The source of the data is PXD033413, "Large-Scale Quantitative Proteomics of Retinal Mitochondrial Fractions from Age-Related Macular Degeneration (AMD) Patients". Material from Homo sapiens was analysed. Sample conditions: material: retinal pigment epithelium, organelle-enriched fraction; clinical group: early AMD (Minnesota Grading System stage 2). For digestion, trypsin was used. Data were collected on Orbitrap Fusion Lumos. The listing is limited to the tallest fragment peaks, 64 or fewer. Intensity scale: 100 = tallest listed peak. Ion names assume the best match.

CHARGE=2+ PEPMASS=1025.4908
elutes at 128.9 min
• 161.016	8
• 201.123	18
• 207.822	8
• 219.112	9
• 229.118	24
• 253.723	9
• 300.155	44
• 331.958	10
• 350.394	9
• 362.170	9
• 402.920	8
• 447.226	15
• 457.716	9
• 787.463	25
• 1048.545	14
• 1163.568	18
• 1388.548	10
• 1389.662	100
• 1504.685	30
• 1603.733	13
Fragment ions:
787.463  y7
1048.545  y9 +C(+57.02)T
1163.568  y10 +D
1389.662  y12 +PE
1504.685  y13 +D
229.118  b2 +DL
300.155  b3 +A
447.226  b4 +F
201.123  a2
219.112  int AF
362.170  int FVD
Interpretation: DLAFVDPEDC(+57.02)TPLSTITR
Est. probability: 0.90
Molecular formula: C88H140N22O32S
Monoisotopic mass: 2048.9725 Da
Matched intensity: 78%
Bonds covered: 8 of 17
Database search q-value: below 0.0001
Taxon: Homo sapiens